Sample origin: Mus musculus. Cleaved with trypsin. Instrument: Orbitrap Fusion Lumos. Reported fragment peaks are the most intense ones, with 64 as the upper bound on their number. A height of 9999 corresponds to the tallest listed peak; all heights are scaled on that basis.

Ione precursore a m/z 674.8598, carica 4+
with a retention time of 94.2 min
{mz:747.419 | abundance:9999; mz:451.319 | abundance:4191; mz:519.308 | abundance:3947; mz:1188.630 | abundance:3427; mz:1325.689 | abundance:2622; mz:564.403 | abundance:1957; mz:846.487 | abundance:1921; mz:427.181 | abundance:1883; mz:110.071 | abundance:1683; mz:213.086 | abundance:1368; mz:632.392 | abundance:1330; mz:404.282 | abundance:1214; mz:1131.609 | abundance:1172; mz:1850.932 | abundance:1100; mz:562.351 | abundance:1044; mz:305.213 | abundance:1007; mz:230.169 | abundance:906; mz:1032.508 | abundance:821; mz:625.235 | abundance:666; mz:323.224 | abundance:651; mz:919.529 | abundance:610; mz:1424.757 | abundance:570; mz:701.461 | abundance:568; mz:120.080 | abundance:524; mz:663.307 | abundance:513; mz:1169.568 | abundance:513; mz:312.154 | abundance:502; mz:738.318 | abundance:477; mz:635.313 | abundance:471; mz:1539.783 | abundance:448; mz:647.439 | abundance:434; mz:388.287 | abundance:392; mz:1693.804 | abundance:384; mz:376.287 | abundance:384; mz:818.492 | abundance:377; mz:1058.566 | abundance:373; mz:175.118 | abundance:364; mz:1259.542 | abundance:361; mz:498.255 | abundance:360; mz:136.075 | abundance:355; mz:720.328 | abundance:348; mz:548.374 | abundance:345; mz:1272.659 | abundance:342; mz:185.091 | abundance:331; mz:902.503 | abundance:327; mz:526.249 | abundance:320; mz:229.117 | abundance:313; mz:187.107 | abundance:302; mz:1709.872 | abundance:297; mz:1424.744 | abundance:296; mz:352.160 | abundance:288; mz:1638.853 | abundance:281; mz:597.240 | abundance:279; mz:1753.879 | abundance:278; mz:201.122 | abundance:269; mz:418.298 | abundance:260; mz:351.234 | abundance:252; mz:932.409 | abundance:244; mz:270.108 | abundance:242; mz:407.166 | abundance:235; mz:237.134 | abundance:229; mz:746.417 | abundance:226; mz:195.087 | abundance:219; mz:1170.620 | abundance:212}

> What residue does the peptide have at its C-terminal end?
That is lysine (K).

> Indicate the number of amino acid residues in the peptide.
18 residues.

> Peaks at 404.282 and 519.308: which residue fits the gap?
The two peaks differ by 115.026; this matches aspartate (D), residue mass 115.027.

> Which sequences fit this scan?
(tmtpro)-VDIDVPDVDVHGPDW(diox)HLK(tmtpro)
Confidence: fairly high, 90%
Runners-up: -

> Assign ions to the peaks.
451.32 -> y1, 564.40 -> y2, 701.46 -> y3, 351.23 -> y3 2+, 919.53 -> y4, 1131.61 -> y6, 1188.63 -> y7, 1325.69 -> y8, 1424.76 -> y9, 1539.78 -> y10, 1638.85 -> y11, 1753.88 -> y12, 1850.93 -> y13, 404.28 -> b1, 519.31 -> b2, 632.39 -> b3, 747.42 -> b4, 846.49 -> b5, 1058.57 -> b7, 1272.66 -> b9, 902.50 -> y4-NH3, 1170.62 -> y7-H2O, 376.29 -> a1, 818.49 -> a5, 185.09 -> internal-PD-CO, 195.09 -> internal-HG, 201.12 -> internal-DI-CO, 213.09 -> internal-PD, 229.12 -> internal-DI, 237.13 -> internal-VH, 270.11 -> internal-GPD, 312.15 -> internal-DVP, 352.16 -> internal-DVH, 407.17 -> internal-HGPD, 427.18 -> internal-DVPD, 526.25 -> internal-PDVDV, 663.31 -> internal-PDVDVH, 110.07 -> immonium H, 305.21 -> cleaved tag

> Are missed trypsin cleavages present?
No, none.

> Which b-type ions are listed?
b1, b2, b3, b4, b5, b7 and b9.

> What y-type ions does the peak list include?
y1, y2, y3, y4, y6, y7, y8, y9, y10, y11, y12 and y13.